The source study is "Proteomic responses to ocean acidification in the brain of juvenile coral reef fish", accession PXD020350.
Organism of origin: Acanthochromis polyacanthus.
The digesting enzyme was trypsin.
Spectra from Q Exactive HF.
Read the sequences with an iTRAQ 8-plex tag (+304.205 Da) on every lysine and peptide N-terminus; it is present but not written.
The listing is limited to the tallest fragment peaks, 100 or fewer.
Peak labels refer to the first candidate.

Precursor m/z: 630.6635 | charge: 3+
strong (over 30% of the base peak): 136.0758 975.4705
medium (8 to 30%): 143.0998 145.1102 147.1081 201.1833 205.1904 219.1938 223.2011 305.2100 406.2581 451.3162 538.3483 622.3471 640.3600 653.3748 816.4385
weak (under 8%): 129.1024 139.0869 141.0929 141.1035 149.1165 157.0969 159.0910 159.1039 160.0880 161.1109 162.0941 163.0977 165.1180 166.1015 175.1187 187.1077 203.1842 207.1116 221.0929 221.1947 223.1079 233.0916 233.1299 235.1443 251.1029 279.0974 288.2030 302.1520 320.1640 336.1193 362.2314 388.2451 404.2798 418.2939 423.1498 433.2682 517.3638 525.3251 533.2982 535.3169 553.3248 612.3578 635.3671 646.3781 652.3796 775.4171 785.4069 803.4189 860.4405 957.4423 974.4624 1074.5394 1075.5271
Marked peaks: y1 (451.3162); y2 (538.3483); y3 (653.3748); y4 (816.4385); b1 (406.2581); b2 (553.3248); b3 (640.3600); b4 (803.4189); b5 (860.4405); b6 (975.4705); b7 (1074.5394); y3-H2O (635.3671); b2-H2O (535.3169); b3-H2O (622.3471); b4-H2O (785.4069); a2 (525.3251); a3 (612.3578); int YG (221.0929); int SY-CO (223.1079); int SY-H2O (233.0916); int SY (251.1029); int YD (279.0974); int YGD (336.1193); int SYGD (423.1498); immonium Y (136.0758); intact tag (305.2100)
Top hit: TFSYGDVYDSK (99%)
Modified residues: only the fixed ones; Precursor mass error: +1.0 ppm; Bonds covered: 10 of 10; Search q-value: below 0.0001; Source protein: Microtubule-associated protein 1Aa (A0A3Q1ES06); Location: 1462-1472; Protein's organism: Acanthochromis polyacanthus; Observed mass: 1888.969 Da